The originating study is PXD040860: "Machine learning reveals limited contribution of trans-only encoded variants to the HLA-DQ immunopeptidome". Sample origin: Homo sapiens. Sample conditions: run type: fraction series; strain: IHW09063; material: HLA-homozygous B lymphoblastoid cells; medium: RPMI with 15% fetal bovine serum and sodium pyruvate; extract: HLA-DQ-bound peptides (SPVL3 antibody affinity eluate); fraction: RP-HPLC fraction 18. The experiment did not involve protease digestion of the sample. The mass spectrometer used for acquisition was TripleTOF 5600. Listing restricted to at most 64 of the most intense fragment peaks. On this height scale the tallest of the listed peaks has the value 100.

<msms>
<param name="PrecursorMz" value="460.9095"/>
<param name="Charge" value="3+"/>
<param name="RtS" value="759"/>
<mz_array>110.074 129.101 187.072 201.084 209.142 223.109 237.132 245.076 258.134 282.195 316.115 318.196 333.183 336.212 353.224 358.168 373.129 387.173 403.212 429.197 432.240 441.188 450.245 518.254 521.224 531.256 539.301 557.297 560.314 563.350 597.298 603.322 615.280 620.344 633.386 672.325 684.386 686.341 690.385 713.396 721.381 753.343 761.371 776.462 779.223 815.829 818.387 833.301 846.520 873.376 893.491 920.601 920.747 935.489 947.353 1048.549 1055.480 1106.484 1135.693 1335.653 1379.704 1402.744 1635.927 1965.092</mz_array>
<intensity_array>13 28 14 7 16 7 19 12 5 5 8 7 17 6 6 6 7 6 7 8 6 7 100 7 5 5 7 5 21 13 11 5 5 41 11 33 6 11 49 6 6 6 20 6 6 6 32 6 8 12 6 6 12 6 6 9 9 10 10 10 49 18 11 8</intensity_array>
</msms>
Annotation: y3 +KEG = 333.183, y7 = 761.371, y8 +G = 818.387, b2 +HV = 237.132, b3 +V = 336.212, b4 +N = 450.245, b5 +I = 563.350, b6 +G = 620.344, b9 +AED = 935.489, b10 +L = 1048.549, y2-H2O = 187.072, y6-H2O = 672.325, b3-H2O = 318.196, b4-H2O = 432.240, b6-NH3 = 603.322, a2 = 209.142, internal-AE = 201.084, internal-ED = 245.076, internal-AED = 316.115, internal-EDL = 358.168, internal-AEDL = 429.197, Imm-H = 110.074
Match: HVVNIGAEDLKEG
Confidence in the match: 99%
Mods: none; Chemical formula: C59H97N17O21; Theoretical neutral mass: 1379.7045 Da; Matched intensity: 48%; Bond coverage: 7 of 12; From protein: Plastin-2 (LCP1, P13796); Organism: Homo sapiens